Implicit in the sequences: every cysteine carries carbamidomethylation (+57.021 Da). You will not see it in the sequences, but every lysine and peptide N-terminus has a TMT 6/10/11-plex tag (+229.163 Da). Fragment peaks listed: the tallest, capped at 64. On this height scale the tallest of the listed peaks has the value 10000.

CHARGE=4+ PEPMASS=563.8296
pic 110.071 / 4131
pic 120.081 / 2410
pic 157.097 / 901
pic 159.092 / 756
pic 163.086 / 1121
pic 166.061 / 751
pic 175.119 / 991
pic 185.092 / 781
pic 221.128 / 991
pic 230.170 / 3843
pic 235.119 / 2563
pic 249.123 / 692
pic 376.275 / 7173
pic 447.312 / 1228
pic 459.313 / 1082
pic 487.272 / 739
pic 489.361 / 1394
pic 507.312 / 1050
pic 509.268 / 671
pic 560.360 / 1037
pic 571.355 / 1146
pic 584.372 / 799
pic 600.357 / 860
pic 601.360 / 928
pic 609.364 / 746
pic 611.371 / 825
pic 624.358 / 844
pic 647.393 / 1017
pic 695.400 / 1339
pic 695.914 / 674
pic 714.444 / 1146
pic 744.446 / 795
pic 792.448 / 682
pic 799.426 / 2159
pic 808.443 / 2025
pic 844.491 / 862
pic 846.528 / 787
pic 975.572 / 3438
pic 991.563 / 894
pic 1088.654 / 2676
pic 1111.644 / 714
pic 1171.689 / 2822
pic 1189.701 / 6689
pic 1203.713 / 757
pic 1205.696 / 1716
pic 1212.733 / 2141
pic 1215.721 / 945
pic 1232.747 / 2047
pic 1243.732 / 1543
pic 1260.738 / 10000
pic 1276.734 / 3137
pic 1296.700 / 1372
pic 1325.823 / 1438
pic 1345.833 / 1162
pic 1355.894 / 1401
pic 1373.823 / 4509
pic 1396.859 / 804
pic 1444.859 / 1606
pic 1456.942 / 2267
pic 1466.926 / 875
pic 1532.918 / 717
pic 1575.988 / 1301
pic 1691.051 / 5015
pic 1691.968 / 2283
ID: MQKEITALAPSTM(ox)K
How sure: 98%
Modifications: oxidation on M13
Formula: C90[13C]12H177N20[15N]3O28S2
Precursor mass error: +0.2 ppm
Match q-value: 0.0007
Annotation: 230.170 (whole tag), 376.275 (y1+), 459.313 (y2-CH4SO+), 560.360 (y3-CH4SO+), 624.358 (y3+), 647.393 (y4-CH4SO+), 744.446 (y5-CH4SO+), 808.443 (y5+), 846.528 (b3+), 975.572 (b4+), 1088.654 (b5+), 1171.689 (b6-H2O+), 1189.701 (b6+), 1232.747 (a7+), 1260.738 (b7+), 1345.833 (a8+), 1373.823 (b8+), 1444.859 (b9+)

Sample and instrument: The analysed material came from Homo sapiens. Recorded for this sample: material: esophageal biopsy; multiplexed: Barrett's esophagus, paired adjacent normal and non-Barrett's control biopsies. The proteins were cleaved with trypsin. MS used: Q Exactive HF-X. The software merged each recognised isotope cluster into one peak at charge 1.